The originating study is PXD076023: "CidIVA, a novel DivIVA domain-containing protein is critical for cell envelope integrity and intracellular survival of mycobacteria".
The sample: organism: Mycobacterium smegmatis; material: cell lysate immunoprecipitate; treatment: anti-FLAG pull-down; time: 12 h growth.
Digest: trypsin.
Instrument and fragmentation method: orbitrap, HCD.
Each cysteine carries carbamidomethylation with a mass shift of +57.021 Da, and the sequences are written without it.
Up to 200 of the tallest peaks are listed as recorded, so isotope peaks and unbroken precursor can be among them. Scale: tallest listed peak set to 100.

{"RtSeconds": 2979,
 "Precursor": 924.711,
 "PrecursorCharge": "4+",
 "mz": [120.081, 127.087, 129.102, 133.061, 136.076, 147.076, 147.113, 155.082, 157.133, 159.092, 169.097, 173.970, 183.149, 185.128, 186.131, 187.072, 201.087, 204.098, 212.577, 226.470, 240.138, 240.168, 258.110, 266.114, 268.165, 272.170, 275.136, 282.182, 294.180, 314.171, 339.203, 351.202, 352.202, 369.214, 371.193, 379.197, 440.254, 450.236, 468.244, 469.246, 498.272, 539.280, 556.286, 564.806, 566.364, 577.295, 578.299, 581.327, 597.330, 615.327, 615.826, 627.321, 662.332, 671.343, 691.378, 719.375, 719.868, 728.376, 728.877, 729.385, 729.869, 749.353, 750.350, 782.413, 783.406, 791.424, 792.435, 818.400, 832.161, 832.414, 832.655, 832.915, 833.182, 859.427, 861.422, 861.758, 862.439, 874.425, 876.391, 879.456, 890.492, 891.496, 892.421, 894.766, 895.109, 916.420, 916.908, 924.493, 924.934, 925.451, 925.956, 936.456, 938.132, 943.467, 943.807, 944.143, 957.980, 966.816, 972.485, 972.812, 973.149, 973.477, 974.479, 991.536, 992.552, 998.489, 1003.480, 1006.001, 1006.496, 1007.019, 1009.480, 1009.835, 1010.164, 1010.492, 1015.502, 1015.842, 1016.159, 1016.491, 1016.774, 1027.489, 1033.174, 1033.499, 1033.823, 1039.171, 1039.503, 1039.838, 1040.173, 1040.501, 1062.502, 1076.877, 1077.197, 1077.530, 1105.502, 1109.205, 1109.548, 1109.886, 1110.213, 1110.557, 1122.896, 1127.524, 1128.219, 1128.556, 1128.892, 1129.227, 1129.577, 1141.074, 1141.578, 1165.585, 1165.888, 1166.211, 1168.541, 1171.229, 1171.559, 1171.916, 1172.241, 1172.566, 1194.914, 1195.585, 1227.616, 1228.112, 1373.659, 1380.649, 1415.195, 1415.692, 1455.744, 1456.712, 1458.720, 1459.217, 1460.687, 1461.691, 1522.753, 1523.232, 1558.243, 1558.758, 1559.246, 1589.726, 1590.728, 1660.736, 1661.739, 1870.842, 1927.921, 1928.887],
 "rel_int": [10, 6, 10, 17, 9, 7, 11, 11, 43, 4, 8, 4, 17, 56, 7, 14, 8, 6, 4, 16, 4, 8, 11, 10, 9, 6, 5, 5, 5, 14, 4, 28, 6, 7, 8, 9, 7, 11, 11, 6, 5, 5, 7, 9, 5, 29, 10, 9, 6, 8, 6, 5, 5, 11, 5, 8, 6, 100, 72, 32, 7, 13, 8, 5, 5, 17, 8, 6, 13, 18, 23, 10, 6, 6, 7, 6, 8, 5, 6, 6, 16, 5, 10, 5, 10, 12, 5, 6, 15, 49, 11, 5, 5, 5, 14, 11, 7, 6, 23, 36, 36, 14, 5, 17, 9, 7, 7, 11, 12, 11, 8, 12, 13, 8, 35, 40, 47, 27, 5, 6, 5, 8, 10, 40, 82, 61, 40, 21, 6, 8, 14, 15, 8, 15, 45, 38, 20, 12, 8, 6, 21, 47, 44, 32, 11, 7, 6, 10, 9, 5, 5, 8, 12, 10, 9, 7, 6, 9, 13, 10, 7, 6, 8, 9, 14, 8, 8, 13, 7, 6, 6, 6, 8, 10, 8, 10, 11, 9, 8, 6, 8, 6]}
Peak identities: y(13) 2+ 728.376, y(28) 3+ iso1 1039.503, y(13) 2+ iso1 728.877, y(28) 3+ iso2 1039.838, b(2) 185.128, y(31) 3+ iso1 1128.556, y(30) 3+ iso1 1109.548, y(31) 3+ iso2 1128.892, a(2) 157.133, y(28) 3+ iso3 1040.173, y(28) 3+ 1039.171, y(30) 3+ iso2 1109.886, y(26) 3+ iso2 973.149, y(26) 3+ iso1 972.812, b(10) 1015.502, y(13) 2+ iso2 729.385, y(31) 3+ iso3 1129.227, y(5) 577.295, y(3) 351.202, y(26) 3+ 972.485, y(31) 3+ 1128.219, y(30) 3+ iso3 1110.213, y(9) 991.536, y(7) 791.424, y(8) 890.492, y(30) 3+ 1109.205, internal EG 187.072, b(3) 314.171, y(26) 3+ iso3 973.477, y(13) 1455.744, y(25) 3+ iso1 943.807, y(32) 3+ iso1 1171.559, y(18) 2+ iso1 1006.496, internal GP 155.082, internal AEG 258.110, y(25) 3+ iso2 944.143, b(5) 468.244, y(1) 147.113, y(12)-NH3 2+ 671.343, y(18) 2+ 1006.001, b(5)-H2O 450.236, y(5) iso1 578.299, Imm-F 120.081, y(1)-H2O 129.102, y(28) 2+ iso1 1558.758, y(10) 2+ 564.806, internal GPI 268.165, b(6) 581.327, y(11) 2+ 615.327, y(13)-H2O 2+ 719.375, b(4) 371.193, y(29) 3+ 1076.877, internal AE 201.087, y(32) 3+ 1171.229, y(28) 2+ 1558.243, y(28) 2+ iso2 1559.246, b(2) iso1 186.131, y(23) 3+ 861.422, y(10)-NH3 2+ 556.286, y(20) 2+ 1141.074, y(3) iso1 352.202, y(27) 2+ 1522.753, y(23) 3+ iso1 861.758, y(22) 3+ 818.400, b(5) iso1 469.246, y(33) 3+ 1194.914, y(11) 2+ iso1 615.826, internal GP-CO 127.087, y(20) 2+ iso1 1141.578, y(15) 2+ 859.427, y(25) 3+ 943.467, y(2) 294.180, y(8) iso1 891.496, internal PIA 282.182, internal GPIA 339.203
Shortlist:
* LAEGPIAESFVEGDRNPPVFDPETHTVTLPEGFK: 0.99
Modified residues: none | Share of listed intensity explained: 58% | Cleavages seen: 25 of 33 | Neutral mass: 3694.815 Da